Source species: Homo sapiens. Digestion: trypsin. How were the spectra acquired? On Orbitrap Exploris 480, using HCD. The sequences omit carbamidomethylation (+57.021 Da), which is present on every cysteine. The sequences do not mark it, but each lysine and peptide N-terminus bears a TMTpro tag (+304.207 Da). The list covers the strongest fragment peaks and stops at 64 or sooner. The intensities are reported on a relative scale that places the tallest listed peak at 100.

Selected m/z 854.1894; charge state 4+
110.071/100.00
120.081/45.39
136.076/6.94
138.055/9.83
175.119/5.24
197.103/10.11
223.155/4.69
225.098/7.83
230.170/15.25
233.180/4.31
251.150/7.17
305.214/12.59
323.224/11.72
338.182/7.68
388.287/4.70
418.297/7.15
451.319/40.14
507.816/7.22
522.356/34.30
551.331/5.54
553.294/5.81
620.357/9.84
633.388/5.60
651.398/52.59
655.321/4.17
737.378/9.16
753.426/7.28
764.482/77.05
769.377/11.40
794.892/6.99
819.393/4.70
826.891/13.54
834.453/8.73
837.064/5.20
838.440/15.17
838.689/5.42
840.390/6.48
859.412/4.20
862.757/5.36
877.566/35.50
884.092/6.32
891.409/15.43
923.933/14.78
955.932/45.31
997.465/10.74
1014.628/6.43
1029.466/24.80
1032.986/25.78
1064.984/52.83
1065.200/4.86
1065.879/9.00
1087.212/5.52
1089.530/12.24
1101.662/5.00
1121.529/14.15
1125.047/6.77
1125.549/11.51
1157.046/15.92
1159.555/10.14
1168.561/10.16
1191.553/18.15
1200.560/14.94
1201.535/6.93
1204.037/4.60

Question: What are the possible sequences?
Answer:
* LSDVDRDGM(+15.99)LDDEEFALASHLIEAK (0.99)

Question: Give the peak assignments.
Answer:
451.319: y1
522.356: y2
651.398: y3
764.482: y4
877.566: y5
1014.628: y6
507.816: y6++
1101.662: y7
551.331: y7++
418.297: b1
620.357: b3
834.453: b5
553.294: b7++
655.321: b9++
769.377: b11++
826.891: b12++
891.409: b13++
955.932: b14++
1029.466: b15++
1064.984: b16++
1121.529: b17++
1157.046: b18++
1200.560: b19++
884.092: b21+++
633.388: y3-H2O
1191.553: b19-H2O++
197.103: int. SH-CO
223.155: int. HL-CO
225.098: int. SH
251.150: int. HL
338.182: int. SHL
110.071: imm. H
120.081: imm. F
305.214: tag ion

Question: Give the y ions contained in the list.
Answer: y1, y2, y3, y4, y5, y6 and y7.

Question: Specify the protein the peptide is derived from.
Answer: EH domain-containing protein 2 (EHD2, Q9NZN4), residues 492 to 516.

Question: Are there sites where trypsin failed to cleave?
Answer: Missed sites: 1, after R6.

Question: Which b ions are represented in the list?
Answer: b1, b3, b5, b7, b9, b11, b12, b13, b14, b15, b16, b17, b18, b19 and b21.